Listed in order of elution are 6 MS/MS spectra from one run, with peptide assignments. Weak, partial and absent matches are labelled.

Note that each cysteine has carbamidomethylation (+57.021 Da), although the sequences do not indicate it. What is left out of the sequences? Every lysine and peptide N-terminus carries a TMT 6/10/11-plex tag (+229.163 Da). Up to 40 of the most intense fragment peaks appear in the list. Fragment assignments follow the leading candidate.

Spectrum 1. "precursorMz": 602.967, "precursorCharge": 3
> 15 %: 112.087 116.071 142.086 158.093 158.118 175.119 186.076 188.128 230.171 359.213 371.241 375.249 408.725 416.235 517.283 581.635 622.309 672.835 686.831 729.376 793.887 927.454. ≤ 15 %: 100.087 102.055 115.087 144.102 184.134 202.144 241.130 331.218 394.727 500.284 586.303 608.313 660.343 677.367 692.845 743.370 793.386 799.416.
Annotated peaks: 581.635 -> prec-CH4SO³⁺ | 686.831 -> b10²⁺ | 175.119 -> y1 | 927.454 -> y8-CH4SO | 230.171 -> intact tag | 517.283 -> b3 | 622.309 -> b9²⁺ | 408.725 -> b5²⁺ | 371.241 -> y3-CH4SO | 112.087 -> Imm-R-NH3 | 359.213 -> b1 | 158.093 -> y1-NH3 | 660.343 -> b4 | 799.416 -> b5-NH3 | 500.284 -> y4-CH4SO | 743.370 -> b11²⁺ | 331.218 -> a1 | 102.055 -> Imm-E
Potential peptides: {"ETGE[Methyl]RPSNEEIM[Oxidation]R": "90%"}
Molecular formula: C70[13C]4H124N21[15N]O28S; Explained intensity: 53%; Cleavages seen: 8 of 12; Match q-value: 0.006; Protein's organism: Mus musculus; Observed mass: 1805.879 Da

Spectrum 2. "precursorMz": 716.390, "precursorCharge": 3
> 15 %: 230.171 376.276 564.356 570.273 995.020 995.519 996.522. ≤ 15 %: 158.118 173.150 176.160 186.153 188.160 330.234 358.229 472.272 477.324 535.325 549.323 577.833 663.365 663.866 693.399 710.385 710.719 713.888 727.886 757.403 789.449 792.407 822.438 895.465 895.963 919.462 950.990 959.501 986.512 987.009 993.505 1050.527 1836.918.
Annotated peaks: 230.171 -> intact tag | 570.273 -> b3 | 564.356 -> y3 | 376.276 -> y1 | 789.449 -> y11²⁺ | 693.399 -> y4 | 710.719 -> prec-NH3³⁺ | 1050.527 -> y8 | 792.407 -> b11²⁺ | 727.886 -> b10²⁺ | 477.324 -> y2 | 663.866 -> b9²⁺+i | 663.365 -> b9²⁺ | 895.963 -> y13²⁺+i | 549.323 -> b6²⁺ | 358.229 -> b1 | 895.465 -> y13²⁺ | 710.385 -> prec-H2O³⁺ | 822.438 -> y5 | 919.462 -> y6-NH3 | 330.234 -> a1 | 577.833 -> b7²⁺ | 993.505 -> y7
Potential peptides: {"QD[Dehydrated]DLGKGGNEESTK": "45%", "QDD[Dehydrated]LGKGGNEESTK": "45%"}
The fragments leave the site open.
Protein's organism: Mus musculus; Observed mass: 2146.148 Da

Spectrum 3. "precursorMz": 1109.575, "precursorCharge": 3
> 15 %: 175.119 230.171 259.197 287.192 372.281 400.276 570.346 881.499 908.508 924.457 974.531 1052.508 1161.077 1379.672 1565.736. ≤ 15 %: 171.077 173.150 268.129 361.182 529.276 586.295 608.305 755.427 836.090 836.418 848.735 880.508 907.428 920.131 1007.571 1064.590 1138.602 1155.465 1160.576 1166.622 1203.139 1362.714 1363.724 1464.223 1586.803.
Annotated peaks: 400.276 -> b2 | 287.192 -> b1 | 372.281 -> a2 | 230.171 -> intact tag | 924.457 -> y10 | 881.499 -> b15²⁺ | 570.346 -> b4 | 1565.736 -> y18 | 175.119 -> y1 | 1052.508 -> y12 | 908.508 -> b8 | 1379.672 -> y16 | 1161.077 -> y24²⁺+i | 974.531 -> b17²⁺ | 259.197 -> a1 | 1464.223 -> y31²⁺ | 907.428 -> y10-NH3 | 1007.571 -> b9 | 171.077 -> internal P[Oxidation]G | 586.295 -> y6 | 529.276 -> y5 | 1160.576 -> y24²⁺ | 361.182 -> y3 | 1064.590 -> b10 | 880.508 -> a8 | 1362.714 -> b27-NH3²⁺ | 268.129 -> internal P[Oxidation]GP | 755.427 -> internal PAGKDG | 1166.622 -> b22²⁺
Potential peptides: {"GLP[Oxidation]GPP[Oxidation]GAVGPAGKDGEAGAQGAP[Oxidation]GPAGPAGER": "35%"}
Observed mass: 3325.703 Da

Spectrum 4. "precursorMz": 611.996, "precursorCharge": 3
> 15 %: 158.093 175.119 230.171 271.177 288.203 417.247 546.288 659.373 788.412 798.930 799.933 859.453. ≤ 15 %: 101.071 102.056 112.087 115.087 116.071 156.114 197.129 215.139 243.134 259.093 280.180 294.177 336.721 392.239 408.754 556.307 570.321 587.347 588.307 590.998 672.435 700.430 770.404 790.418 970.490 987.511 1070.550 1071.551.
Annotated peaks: 288.203 -> y2 | 175.119 -> y1 | 659.373 -> y5 | 859.453 -> y7 | 417.247 -> y3 | 546.288 -> y4 | 158.093 -> y1-NH3 | 230.171 -> intact tag | 271.177 -> y2-NH3 | 788.412 -> y6 | 112.087 -> Imm-R-NH3 | 970.490 -> y8-NH3 | 101.071 -> Imm-Q | 102.056 -> Imm-E | 987.511 -> y8 | 215.139 -> internal EI-CO | 259.093 -> internal EE | 243.134 -> internal EI | 770.404 -> y6-H2O | 588.307 -> b8²⁺
Potential peptides: {"RANLM[Dioxidation]QAEIEELR": "85%"}
Molecular formula: C73[13C]4H133N22[15N]O26S; Explained intensity: 67%; Cleavages seen: 8 of 12; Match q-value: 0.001; Protein's organism: Mus musculus; Observed mass: 1832.966 Da

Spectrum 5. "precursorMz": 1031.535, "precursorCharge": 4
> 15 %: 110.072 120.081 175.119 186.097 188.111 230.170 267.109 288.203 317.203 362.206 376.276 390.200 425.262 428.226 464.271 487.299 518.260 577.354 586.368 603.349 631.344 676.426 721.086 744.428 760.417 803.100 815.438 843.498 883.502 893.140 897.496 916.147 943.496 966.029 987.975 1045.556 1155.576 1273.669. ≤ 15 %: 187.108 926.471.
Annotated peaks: 230.170 -> intact tag | 1155.576 -> y10 | 110.072 -> Imm-H | 897.496 -> b11²⁺ | 943.496 -> y8 | 966.029 -> b12²⁺ | 586.368 -> y5 | 631.344 -> b3 | 175.119 -> y1 | 1045.556 -> b7 | 518.260 -> b2 | 744.428 -> b4 | 843.498 -> b5 | 1273.669 -> b9 | 390.200 -> b1 | 803.100 -> b16³⁺ | 815.438 -> y7 | 267.109 -> internal HE | 487.299 -> y4 | 603.349 -> a3 | 362.206 -> a1 | 187.108 -> internal VS | 926.471 -> y8-NH3
Potential peptides: {"CQILVSDIDYKHPLHEWTCLPDQNDVIQAR at M+1": "99%"}
Molecular formula: C176[13C]8H287N47[15N]2O54S2; Explained intensity: 71%; Cleavages seen: 16 of 29; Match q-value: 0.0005; Protein's organism: Mus musculus; Observed mass: 4122.111 Da (M+1 peak)

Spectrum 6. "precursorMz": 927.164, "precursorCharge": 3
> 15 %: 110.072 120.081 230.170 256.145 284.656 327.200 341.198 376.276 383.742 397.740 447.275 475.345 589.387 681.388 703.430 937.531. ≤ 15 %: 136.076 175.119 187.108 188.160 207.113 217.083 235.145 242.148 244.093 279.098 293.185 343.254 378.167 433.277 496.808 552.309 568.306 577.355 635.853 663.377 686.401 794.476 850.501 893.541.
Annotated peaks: 376.276 -> y1 | 397.740 -> b6²⁺ | 341.198 -> b5²⁺ | 230.170 -> intact tag | 447.275 -> b7²⁺ | 284.656 -> b4²⁺ | 475.345 -> y2 | 110.072 -> Imm-H | 703.430 -> y4 | 120.081 -> Imm-F | 589.387 -> y3 | 256.145 -> b3²⁺ | 937.531 -> y6 | 681.388 -> b5 | 136.076 -> Imm-Y | 635.853 -> b10²⁺ | 794.476 -> b6 | 496.808 -> b8²⁺ | 850.501 -> y5 | 378.167 -> internal VYD | 568.306 -> b4 | 893.541 -> b7 | 686.401 -> y4-NH3 | 279.098 -> internal YD | 217.083 -> internal TD | 244.093 -> internal DQ | 663.377 -> b5-H2O
Potential peptides: {"GAH[Oxidation]GIIVVYDVTDQESFNNVK": "70%"}
Observed mass: 2778.470 Da

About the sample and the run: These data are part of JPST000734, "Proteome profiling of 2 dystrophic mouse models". The sample under study is from Mus musculus. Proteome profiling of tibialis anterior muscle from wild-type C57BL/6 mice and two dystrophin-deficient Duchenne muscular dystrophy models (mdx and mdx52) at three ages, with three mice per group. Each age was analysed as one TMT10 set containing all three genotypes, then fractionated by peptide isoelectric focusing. Recorded for this sample: strain: C57BL/6 background; material: tibialis anterior muscle; health: mixed: healthy and Duchenne muscular dystrophy models; time: 16 weeks of age; multiplexed genotypes: wild type, mdx, mdx52 (3 mice each); fraction: IEF fraction 62. Proteins were proteolysed with trypsin. Mass spectrometer Q Exactive, fragmentation HCD.